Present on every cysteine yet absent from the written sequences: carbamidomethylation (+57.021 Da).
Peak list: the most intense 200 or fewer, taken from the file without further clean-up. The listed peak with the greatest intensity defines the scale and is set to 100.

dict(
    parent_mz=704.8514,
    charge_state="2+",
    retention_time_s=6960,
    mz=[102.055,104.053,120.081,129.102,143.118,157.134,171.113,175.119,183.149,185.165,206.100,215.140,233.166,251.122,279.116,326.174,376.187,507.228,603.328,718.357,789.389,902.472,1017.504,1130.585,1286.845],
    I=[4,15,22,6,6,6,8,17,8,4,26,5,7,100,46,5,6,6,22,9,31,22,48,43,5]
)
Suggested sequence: MFLDIADIWER - uncertain, 60%; MFLDIADLWER - outside chance, 10%; MFIDIADLWER - outside chance, 10%; MFLDLADLWER - outside chance, 10%
Mass alone cannot separate the I and L versions.
Neutral mass: 1407.688 Da
Ions assigned for the first candidate:
mz,ion
102.055,immonium E
104.053,immonium M
120.081,immonium F
175.119,y1
251.122,a2
279.116,b2
376.187,internal FLD
507.228,b4
603.328,y4
718.357,y5
789.389,y6
902.472,y7
1017.504,y8
1130.585,y9

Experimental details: The origin of the sample is Microbacterium sp. Enzyme: trypsin. Spectra were acquired on Q Exactive HF.